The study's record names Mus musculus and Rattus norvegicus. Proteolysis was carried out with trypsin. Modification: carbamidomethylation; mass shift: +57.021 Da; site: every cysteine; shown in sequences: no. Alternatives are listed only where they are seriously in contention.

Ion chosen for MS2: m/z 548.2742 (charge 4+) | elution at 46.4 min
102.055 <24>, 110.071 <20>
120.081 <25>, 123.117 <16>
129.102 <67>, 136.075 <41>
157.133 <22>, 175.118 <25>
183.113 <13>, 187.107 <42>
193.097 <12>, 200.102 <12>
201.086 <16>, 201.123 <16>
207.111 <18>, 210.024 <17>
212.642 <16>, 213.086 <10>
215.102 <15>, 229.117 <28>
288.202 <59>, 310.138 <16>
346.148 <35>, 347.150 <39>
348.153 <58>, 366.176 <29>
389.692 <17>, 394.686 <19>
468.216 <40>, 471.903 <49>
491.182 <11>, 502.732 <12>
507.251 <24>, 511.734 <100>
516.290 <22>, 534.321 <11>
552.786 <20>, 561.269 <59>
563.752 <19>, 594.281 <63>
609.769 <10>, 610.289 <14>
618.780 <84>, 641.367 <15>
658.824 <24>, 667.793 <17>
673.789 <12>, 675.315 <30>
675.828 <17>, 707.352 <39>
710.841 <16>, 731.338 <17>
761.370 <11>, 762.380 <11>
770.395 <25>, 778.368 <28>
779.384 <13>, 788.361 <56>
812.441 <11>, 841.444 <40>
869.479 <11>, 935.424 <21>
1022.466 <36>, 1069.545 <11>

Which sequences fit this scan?
LKAQEAEALDVSFGHSSSSAR
Confidence in the match: 0.99

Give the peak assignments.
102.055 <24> immonium E, 110.071 <20> immonium H
120.081 <25> immonium F, 123.117 <16> ?
129.102 <67> ?, 136.075 <41> ?
157.133 <22> ?, 175.118 <25> y1
183.113 <13> ?, 187.107 <42> internal-VS
193.097 <12> ?, 200.102 <12> internal-AQ
201.086 <16> internal-EA, 201.123 <16> internal-LD-28
207.111 <18> ?, 210.024 <17> ?
212.642 <16> ?, 213.086 <10> ?
215.102 <15> internal-DV, 229.117 <28> internal-LD
288.202 <59> ?, 310.138 <16> ?
346.148 <35> ?, 347.150 <39> ?
348.153 <58> ?, 366.176 <29> y7^2+
389.692 <17> ?, 394.686 <19> y8^2+
468.216 <40> y9^2+, 471.903 <49> ?
491.182 <11> ?, 502.732 <12> y10-18^2+
507.251 <24> y5, 511.734 <100> y10^2+
516.290 <22> ?, 534.321 <11> ?
552.786 <20> ?, 561.269 <59> y11^2+
563.752 <19> ?, 594.281 <63> y6
609.769 <10> y12-18^2+, 610.289 <14> ?
618.780 <84> y12^2+, 641.367 <15> b6
658.824 <24> ?, 667.793 <17> ?
673.789 <12> ?, 675.315 <30> y13^2+
675.828 <17> y13^2+ iso1, 707.352 <39> ?
710.841 <16> y14^2+, 731.338 <17> y7
761.370 <11> ?, 762.380 <11> ?
770.395 <25> b7, 778.368 <28> ?
779.384 <13> ?, 788.361 <56> y8
812.441 <11> ?, 841.444 <40> b8
869.479 <11> ?, 935.424 <21> y9
1022.466 <36> y10, 1069.545 <11> b10

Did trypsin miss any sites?
The count is 1, after K2.

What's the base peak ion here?
At m/z 511.734 the ion is y10^2+, which denotes the last 10 residues (SFGHSSSSAR), charge 2+.

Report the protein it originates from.
Protein piccolo (Pclo, Q9QYX7, Mus musculus), residues 4244 to 4264; number of other genes with the same peptide: 1.

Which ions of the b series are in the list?
b6, b7, b8 and b10.